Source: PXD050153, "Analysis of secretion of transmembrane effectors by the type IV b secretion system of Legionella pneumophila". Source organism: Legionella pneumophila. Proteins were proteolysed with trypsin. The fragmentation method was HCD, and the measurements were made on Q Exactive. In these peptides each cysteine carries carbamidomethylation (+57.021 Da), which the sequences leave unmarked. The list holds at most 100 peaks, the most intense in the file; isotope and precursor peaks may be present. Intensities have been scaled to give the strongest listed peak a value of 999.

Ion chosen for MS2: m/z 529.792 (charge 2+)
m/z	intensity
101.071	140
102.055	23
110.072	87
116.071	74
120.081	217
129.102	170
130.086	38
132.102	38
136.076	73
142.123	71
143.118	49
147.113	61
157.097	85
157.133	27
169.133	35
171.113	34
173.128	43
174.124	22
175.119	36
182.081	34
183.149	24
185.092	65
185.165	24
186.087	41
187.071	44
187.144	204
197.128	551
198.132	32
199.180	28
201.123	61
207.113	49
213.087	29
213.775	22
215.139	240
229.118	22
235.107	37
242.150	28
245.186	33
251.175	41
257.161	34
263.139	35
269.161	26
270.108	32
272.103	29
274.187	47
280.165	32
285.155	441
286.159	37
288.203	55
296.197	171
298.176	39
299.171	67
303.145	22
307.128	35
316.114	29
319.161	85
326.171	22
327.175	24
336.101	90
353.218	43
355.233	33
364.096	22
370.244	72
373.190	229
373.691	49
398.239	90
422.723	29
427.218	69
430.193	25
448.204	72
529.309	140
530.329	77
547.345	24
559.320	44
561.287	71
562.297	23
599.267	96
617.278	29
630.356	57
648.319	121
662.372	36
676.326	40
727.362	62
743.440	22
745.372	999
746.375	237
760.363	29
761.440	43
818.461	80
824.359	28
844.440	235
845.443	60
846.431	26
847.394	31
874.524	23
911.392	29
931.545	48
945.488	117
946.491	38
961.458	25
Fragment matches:
m/z 102.06: Imm-E
m/z 129.10: y1-H2O
m/z 130.09: y1-NH3
m/z 147.11: y1
m/z 157.10: int PS-CO
m/z 173.13: int TV-CO
m/z 185.09: int PS
m/z 187.07: int EG
m/z 187.14: a2
m/z 197.13: b2-H2O
m/z 198.13: b2-H2O M+1
m/z 201.12: int TV
m/z 215.14: b2
m/z 280.17: int TVP-H2O
m/z 296.20: b3-H2O
m/z 298.18: int TVP
m/z 319.16: y3
m/z 373.19: y7^2
m/z 373.69: y7^2 M+1
m/z 422.72: y8^2
m/z 427.22: int PSLE
m/z 430.19: y4-H2O
m/z 448.20: y4
m/z 561.29: y5
m/z 599.27: int PSLEGD
m/z 648.32: y6
m/z 727.36: y7-H2O
m/z 745.37: y7
m/z 746.38: y7 M+1
m/z 844.44: y8
m/z 845.44: y8 M+1
m/z 945.49: y9
m/z 946.49: y9 M+1
Candidates:
1) ITVPSLEGDK: 99%
Calculated mass: 1057.5655 Da
Bonds covered: 8 of 9
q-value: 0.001
Precursor neutral mass: 1057.569 Da
Termini: one end was not made by the enzyme
Stretches of unproven order: G8-D9